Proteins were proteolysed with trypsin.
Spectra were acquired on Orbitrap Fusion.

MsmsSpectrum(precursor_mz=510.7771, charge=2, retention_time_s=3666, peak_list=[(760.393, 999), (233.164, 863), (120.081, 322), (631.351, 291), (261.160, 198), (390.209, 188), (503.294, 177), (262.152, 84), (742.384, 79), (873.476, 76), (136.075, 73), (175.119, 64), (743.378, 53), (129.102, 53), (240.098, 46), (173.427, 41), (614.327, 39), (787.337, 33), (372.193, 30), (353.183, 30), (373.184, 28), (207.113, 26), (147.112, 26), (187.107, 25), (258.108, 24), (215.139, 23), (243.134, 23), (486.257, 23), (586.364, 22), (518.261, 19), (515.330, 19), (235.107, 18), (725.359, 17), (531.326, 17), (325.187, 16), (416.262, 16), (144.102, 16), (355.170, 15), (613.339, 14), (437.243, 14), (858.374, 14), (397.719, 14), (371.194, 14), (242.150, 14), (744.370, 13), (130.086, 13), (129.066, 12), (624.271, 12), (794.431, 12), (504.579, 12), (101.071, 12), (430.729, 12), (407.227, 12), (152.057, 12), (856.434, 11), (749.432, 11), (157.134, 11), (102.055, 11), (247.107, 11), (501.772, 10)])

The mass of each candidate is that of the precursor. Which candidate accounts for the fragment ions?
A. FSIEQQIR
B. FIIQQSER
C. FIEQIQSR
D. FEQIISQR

FIEQIQSR, option C. In terms of matched b and y ions, the counts are 5 for A, 5 for B, 9 for C and 7 for D.

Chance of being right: 99%
Peak assignments:
mz,ion
760.393,y6
233.164,a2
120.081,imm F
631.351,b5
261.160,b2
503.294,y4
262.152,y2
742.384,b6-NH3
873.476,y7
175.119,y1
743.378,y6-NH3
240.098,internal EQ-H2O
372.193,b3-H2O
353.183,internal IEQ-H2O
373.184,y3-NH3
258.108,internal EQ
215.139,internal IE-CO
243.134,internal IE
518.261,b4
613.339,b5-H2O
437.243,y7²⁺
371.194,internal IEQ
242.150,internal QI
101.071,imm Q
102.055,imm E
501.772,precursor-H2O²⁺